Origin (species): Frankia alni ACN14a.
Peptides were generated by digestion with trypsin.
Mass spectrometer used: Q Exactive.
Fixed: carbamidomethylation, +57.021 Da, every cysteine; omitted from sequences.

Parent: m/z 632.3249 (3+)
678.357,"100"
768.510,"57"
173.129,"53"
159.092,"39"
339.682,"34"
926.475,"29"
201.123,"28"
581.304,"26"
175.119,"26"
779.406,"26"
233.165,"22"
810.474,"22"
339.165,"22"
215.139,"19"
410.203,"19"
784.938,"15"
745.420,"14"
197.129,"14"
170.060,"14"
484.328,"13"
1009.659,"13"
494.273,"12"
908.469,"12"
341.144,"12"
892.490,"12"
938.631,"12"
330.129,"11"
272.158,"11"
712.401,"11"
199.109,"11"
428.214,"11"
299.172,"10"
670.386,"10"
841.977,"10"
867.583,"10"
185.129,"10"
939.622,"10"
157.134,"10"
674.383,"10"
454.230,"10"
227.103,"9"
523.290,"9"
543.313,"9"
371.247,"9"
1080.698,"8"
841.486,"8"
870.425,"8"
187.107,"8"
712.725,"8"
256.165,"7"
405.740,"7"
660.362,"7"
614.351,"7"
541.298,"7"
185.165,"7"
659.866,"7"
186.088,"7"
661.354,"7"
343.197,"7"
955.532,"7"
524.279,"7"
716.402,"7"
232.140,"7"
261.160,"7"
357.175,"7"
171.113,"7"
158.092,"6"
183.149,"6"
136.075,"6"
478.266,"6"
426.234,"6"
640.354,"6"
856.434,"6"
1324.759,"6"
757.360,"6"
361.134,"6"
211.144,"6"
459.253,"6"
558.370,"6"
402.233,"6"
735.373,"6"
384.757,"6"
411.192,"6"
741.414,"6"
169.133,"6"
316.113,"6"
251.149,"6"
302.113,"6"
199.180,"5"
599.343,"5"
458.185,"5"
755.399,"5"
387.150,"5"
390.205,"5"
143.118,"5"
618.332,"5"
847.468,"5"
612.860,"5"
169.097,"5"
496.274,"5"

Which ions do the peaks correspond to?
175.12 -> y1 +R, 494.27 -> y4 +GVY, 581.30 -> y5 +S, 678.36 -> y6 +P, 339.68 -> y6^2, 779.41 -> y7 +T, 390.21 -> y7^2, 926.48 -> y8 +F, 357.18 -> b3 +ELN, 428.21 -> b4 +A, 541.30 -> b5 +L, 755.40 -> b7 +VD, 870.43 -> b8 +D, 158.09 -> y1-NH3, 908.47 -> y8-H2O, 339.17 -> b3-H2O, 410.20 -> b4-H2O, 411.19 -> b4-NH3, 523.29 -> b5-H2O, 215.14 -> a2, 299.17 -> LNA internal, 330.13 -> VDD internal, 136.08 -> imm. Y

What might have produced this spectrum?
ELNALVDDVFTPSGVYR
Est. probability: 99%

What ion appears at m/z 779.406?
The ion at m/z 779.406 is y7, corresponding to the last 7 residues (TPSGVYR), charge 1+.